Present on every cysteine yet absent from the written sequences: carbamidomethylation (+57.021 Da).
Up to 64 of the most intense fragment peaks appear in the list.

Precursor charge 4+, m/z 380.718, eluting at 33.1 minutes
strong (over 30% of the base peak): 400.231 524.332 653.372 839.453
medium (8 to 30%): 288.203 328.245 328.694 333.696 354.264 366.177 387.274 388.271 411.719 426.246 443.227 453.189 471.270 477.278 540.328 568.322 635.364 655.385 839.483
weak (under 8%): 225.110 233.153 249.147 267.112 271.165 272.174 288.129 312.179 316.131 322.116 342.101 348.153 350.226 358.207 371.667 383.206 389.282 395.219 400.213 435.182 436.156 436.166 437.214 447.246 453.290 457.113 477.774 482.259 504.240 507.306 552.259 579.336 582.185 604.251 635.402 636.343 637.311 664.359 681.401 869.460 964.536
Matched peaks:
249.147: b4 2+
267.112: internal-EH
288.203: y2
316.131: internal-WE
366.177: internal-EHV
383.206: b3-NH3
387.274: y3
400.231: b3
411.719: y6-NH3 2+
453.189: internal-WEH
507.306: y4-NH3
524.332: y4
540.328: a5
552.259: internal-WEHV
568.322: b5
635.364: y5-H2O
636.343: y5-NH3
653.372: y5
664.359: b11-H2O 2+
681.401: b6
839.453: y6
Peptide: RKDPALWEHVLR
ID confidence: 99%
Mods: none | Calculated monoisotopic mass: 1518.8419 Da | Matched intensity: 58% | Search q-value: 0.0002 | Order not shown by the fragments: R1-D3, L11-R12

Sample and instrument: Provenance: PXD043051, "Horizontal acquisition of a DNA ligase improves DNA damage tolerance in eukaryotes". The sample was sourced from Adineta vaga. Sample details: material: whole animal soluble protein extract. The peptides come from proteins digested with trypsin. The data come from timsTOF Pro.